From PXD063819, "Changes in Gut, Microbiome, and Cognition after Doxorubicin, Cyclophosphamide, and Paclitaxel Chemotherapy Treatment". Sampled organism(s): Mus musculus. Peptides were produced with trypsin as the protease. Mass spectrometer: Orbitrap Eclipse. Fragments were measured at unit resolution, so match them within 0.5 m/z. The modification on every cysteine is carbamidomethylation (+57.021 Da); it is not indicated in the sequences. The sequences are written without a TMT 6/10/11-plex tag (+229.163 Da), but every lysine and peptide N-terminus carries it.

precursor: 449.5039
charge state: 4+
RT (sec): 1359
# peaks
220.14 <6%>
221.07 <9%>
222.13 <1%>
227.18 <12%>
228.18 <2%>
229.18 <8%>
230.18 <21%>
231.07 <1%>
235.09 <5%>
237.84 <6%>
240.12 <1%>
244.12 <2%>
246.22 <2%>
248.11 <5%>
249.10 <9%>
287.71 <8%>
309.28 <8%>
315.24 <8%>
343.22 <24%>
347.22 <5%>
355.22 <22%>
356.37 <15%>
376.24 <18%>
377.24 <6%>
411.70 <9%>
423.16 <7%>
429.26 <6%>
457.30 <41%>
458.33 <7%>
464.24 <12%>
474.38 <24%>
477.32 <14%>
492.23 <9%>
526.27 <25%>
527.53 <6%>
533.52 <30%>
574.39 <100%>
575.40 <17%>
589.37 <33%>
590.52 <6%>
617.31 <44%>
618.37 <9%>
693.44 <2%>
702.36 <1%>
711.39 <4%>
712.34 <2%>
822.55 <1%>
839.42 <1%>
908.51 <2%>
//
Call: INCIPEQHPTK (0.99)
Calculated mass: 1793.9864 Da
Cleavages seen: 9 of 10
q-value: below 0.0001
From protein: Sucrase-isomaltase, intestinal (Sis, F8VQM5)
Residues: 65-75
Peaks accounted for: 574.39 y3, 617.31 b3, 457.30 b2, 589.37 a3, 533.52 y7(2+), 343.22 b1, 376.24 y1, 575.40 y3+i, 477.32 y2, 411.70 y5-17(2+) or y5-18(2+), 618.37 b3+i, 309.28 b3(2+), 287.71 y3(2+), 315.24 a1, 229.18 b2(2+), 458.33 b2+i, 429.26 a2, 377.24 y1+i, 711.39 y4, 693.44 y4-18, 839.42 y5